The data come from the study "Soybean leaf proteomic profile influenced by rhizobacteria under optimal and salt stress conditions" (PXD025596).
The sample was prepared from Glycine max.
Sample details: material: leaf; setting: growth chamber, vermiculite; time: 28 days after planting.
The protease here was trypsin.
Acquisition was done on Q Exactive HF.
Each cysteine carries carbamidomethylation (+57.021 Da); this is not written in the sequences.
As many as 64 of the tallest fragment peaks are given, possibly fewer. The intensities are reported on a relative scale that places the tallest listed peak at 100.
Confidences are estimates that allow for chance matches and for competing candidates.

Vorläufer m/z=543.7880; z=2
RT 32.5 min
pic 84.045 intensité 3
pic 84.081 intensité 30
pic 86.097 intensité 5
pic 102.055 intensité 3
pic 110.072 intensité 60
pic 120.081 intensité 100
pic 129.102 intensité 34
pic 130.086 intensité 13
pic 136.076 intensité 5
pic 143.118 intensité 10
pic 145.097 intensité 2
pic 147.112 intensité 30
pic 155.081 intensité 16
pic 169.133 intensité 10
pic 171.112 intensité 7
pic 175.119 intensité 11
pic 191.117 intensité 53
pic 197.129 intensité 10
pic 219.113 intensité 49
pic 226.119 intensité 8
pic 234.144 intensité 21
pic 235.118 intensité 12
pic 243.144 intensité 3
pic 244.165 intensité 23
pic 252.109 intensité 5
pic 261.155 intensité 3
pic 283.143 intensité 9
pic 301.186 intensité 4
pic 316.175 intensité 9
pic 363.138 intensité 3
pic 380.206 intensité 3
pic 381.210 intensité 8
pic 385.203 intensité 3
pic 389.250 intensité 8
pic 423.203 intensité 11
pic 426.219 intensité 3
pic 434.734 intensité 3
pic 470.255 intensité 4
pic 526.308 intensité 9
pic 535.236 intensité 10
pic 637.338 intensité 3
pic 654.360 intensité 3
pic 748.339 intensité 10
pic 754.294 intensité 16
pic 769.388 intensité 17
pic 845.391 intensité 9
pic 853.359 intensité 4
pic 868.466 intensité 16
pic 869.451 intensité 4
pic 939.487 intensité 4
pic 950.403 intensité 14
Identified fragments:
- imm. Q-NH3, 84.045
- imm. K-NH3, 84.081
- imm. H, 110.072
- imm. F, 120.081
- y1-H2O, 129.102
- y1-NH3, 130.086
- int(AV-CO), 143.118
- y1, 147.112
- int(AV), 171.112
- a2, 191.117
- b2, 219.113
- int(NK), 243.144
- int(HN), 252.109
- int(HNK), 380.206
- y6++, 385.203
- y3, 389.250
- y7-NH3++, 426.219
- y7++, 434.734
- y8++, 470.255
- y4, 526.308
- y5-NH3, 637.338
- y5, 654.360
- y6, 769.388
- y7, 868.466
- y8, 939.487
Rank 1: FAVDQHNKK, near certain, 98%
Mods: none | Chemical formula: C48H75N15O14 | Mass error: -0.3 ppm | Bond coverage: 7 of 8 | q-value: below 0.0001 | Protein: Cysteine proteinase inhibitor (N2, A0A0R0G8Z2) | Location: 124-132 | Neutral mass: 1085.561 Da